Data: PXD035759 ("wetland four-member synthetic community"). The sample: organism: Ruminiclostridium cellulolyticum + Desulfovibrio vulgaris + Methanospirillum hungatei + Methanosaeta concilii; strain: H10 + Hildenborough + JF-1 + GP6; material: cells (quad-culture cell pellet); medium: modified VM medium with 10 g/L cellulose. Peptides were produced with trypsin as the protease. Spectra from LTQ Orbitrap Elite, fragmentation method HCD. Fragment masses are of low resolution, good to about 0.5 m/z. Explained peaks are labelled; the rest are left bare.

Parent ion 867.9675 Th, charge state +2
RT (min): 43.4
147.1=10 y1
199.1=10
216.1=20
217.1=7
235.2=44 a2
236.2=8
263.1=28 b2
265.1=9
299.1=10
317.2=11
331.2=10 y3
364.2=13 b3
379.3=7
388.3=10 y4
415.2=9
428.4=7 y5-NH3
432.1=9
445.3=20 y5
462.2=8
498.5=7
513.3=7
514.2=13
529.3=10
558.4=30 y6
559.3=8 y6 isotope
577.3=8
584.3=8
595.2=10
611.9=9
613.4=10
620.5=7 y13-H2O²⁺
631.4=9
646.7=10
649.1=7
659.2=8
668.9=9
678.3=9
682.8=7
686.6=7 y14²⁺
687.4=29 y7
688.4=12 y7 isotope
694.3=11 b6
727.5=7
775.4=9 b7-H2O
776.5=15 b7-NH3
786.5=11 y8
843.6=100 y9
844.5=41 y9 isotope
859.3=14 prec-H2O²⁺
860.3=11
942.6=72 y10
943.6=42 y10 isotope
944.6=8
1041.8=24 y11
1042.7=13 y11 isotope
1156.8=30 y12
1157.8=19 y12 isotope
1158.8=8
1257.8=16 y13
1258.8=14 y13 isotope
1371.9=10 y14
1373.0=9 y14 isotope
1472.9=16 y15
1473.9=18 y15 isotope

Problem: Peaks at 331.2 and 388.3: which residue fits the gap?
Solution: The spacing of 57.1 matches glycine (G), whose residue mass is 57.0.

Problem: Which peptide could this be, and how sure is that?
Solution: VYTNTDVVGVELGGALK
P(correct): 99%

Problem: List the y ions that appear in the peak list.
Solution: y1, y3, y4, y5, y6, y7, y8, y9, y10, y11, y12, y13, y14 and y15.

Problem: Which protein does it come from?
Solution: Glycerol-3-phosphate dehydrogenase [NAD(P)+] (gpsA, B8I440, Ruminiclostridium cellulolyticum), residues 174 to 190.

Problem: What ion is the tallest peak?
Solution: The m/z 843.6 peak is y9, meaning the last 9 residues (GVELGGALK), charge 1+.

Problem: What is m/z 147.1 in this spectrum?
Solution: m/z: 147.1 | Ion: y1 | Description: the last residue (K), charge 1+